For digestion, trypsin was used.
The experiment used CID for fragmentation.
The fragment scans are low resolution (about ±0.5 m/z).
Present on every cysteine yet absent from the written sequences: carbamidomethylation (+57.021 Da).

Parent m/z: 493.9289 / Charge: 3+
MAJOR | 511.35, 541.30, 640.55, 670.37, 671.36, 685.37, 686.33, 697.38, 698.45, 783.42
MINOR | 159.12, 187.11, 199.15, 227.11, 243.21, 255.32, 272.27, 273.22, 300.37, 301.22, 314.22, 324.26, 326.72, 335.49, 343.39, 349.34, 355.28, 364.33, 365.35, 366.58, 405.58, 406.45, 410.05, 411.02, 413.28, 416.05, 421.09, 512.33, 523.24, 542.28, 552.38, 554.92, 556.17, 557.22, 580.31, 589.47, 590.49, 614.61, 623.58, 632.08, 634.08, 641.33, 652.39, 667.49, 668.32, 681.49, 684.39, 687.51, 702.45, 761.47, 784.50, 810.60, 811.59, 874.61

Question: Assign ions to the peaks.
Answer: y3 355.28, y5 541.30, y6 670.37, y7 783.42, b5 511.35, b6 697.38, b6++ 349.34, b7 810.60, b11++ 632.08, b12++ 667.49, y5-H2O 523.24, b2-NH3 227.11, Imm-W 159.12, b5 isotope 512.33, y5 isotope 542.28, y6 isotope 671.36, b6 isotope 698.45, y7 isotope 784.50, b7 isotope 811.59

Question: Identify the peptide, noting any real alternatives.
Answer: RSVPAWLEADHAK, 99%

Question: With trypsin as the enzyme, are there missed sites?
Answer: Count: 1. Location: after R1.